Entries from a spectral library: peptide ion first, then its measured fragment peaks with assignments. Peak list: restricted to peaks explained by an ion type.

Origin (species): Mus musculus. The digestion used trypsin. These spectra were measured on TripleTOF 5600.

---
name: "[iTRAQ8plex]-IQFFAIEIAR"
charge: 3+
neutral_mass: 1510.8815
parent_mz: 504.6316
data:
  - [418.294, 100, "b1"]
  - [672.403, 64, "y6"]
  - [546.352, 63, "b2"]
  - [601.364, 46, "y5"]
  - [488.279, 33, "y4"]
  - [175.119, 29, "y1"]
  - [693.414, 29, "b3"]
  - [305.209, 27, "intact tag"]
  - [819.466, 24, "y7"]
  - [359.236, 24, "y3"]
  - [390.294, 17, "a1"]
  - [665.423, 12, "a3"]
  - [229.127, 11, "y2-NH3"]
  - [158.091, 10, "y1-NH3"]
  - [840.482, 9, "b4"]
  - [342.213, 9, "y3-NH3"]
  - [966.544, 8, "y8"]
  - [518.364, 8, "a2"]
  - [676.387, 7, "b3-NH3"]
Est. probability: 99%

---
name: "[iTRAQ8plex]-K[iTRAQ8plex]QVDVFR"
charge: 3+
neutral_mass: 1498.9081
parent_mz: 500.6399
data:
  - [421.257, 100, "y3"]
  - [175.119, 93, "y1"]
  - [1499.907, 82, "parent"]
  - [305.211, 52, "intact tag"]
  - [158.092, 44, "y1-NH3"]
  - [540.335, 42, "b4++"]
  - [865.577, 35, "b2"]
  - [737.515, 34, "b1"]
  - [763.406, 30, "y6"]
  - [536.278, 25, "y4"]
  - [305.162, 24, "y2-NH3"]
Est. probability: 99%

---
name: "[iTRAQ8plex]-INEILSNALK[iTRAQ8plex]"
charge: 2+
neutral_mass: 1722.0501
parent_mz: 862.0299
data:
  - [451.314, 100, "y1"]
  - [661.369, 93, "b3"]
  - [887.546, 89, "b5"]
  - [418.294, 83, "b1"]
  - [774.466, 56, "b4"]
  - [532.334, 55, "b2"]
  - [633.388, 45, "a3"]
  - [836.499, 32, "y5"]
  - [1305.752, 32, "y9"]
  - [949.591, 31, "y6"]
Est. probability: 99%

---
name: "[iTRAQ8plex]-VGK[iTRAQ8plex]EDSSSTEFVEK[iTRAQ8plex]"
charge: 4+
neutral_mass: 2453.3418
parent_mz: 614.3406
data:
  - [580.353, 100, "y2"]
  - [1628.857, 68, "b10"]
  - [451.312, 45, "y1"]
  - [404.281, 32, "b1"]
  - [562.348, 28, "y2-H2O"]
  - [679.431, 26, "y3"]
  - [305.210, 26, "intact tag"]
  - [1137.661, 25, "b5"]
  - [1481.788, 18, "b9-H2O"]
  - [1610.847, 13, "b10-H2O"]
  - [1293.733, 12, "b7-H2O"]
  - [1380.753, 12, "b8-H2O"]
  - [826.500, 11, "y4"]
  - [461.302, 11, "b2"]
Est. probability: 99%

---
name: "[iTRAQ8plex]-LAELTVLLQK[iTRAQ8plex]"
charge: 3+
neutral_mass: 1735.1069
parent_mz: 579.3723
data:
  - [814.490, 100, "b5-H2O"]
  - [451.311, 73, "y1"]
  - [618.367, 69, "b3"]
  - [418.290, 57, "b1"]
  - [562.341, 42, "y2-NH3"]
  - [489.332, 40, "b2"]
  - [832.512, 40, "b5"]
  - [692.465, 34, "y3"]
  - [1044.660, 31, "b7"]
  - [931.573, 26, "b6"]
  - [305.211, 25, "intact tag"]
  - [561.365, 22, "y2-H2O"]
  - [805.539, 20, "y4"]
Est. probability: 99%